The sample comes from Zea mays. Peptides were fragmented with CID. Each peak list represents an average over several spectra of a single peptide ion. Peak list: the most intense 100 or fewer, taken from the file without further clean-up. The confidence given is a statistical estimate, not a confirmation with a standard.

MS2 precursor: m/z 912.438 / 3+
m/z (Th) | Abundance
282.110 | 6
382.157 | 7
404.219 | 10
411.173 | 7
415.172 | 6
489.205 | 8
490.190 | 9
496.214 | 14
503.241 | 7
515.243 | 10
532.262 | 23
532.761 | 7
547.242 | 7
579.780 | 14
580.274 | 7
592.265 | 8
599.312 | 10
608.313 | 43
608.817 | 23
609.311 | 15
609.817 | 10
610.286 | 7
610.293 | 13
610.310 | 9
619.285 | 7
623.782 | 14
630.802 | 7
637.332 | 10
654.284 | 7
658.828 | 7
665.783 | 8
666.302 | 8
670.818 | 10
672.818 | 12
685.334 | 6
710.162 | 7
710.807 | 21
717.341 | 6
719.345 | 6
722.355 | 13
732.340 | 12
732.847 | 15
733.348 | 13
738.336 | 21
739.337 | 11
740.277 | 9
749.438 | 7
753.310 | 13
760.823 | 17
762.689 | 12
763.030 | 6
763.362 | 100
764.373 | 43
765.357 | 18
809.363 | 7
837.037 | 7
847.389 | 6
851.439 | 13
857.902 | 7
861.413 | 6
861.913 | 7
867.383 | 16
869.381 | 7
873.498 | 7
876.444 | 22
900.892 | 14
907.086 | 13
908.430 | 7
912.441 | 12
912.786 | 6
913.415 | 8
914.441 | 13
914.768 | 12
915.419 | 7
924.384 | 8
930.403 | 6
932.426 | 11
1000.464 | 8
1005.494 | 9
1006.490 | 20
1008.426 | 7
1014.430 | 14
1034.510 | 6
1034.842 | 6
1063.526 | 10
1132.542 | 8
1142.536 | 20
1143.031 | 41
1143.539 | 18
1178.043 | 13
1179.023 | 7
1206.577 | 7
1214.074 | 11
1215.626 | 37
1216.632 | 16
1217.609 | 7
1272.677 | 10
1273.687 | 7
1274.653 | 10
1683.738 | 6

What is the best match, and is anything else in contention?
AFYNLEEFYGNATPIELPFDTQR
Confidence: high, 99%
Could also be: nothing close

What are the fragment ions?
- b(3), 382.16
- y(3), 404.22
- b(4), 496.21
- y(8)++, 503.24
- b(5)-NH3, 592.27
- y(10)-H2O++, 599.31
- y(10)++, 608.31
- y(10)++ 13C, 608.82
- y(10)++ 13C2, 609.31
- y(10)++ 13C3, 609.82
- y(11)++, 658.83
- y(5), 666.30
- y(12)-H2O++, 685.33
- b(6), 738.34
- b(6) 13C, 739.34
- y(6), 763.36
- y(6) 13C, 764.37
- y(15)++, 861.41
- y(15)++ 13C, 861.91
- b(7), 867.38
- y(7), 876.44
- y(8), 1005.49
- b(8), 1014.43
- y(10), 1215.63
- y(10) 13C, 1216.63

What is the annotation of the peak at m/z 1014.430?
The ion b(8) accounts for m/z 1014.430: the first 8 residues (AFYNLEEF), charge 1+.

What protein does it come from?
Protein Iojap, chloroplastic (Ij, Q41822), residues 205 to 227.

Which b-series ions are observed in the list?
b3, b4, b6, b7 and b8.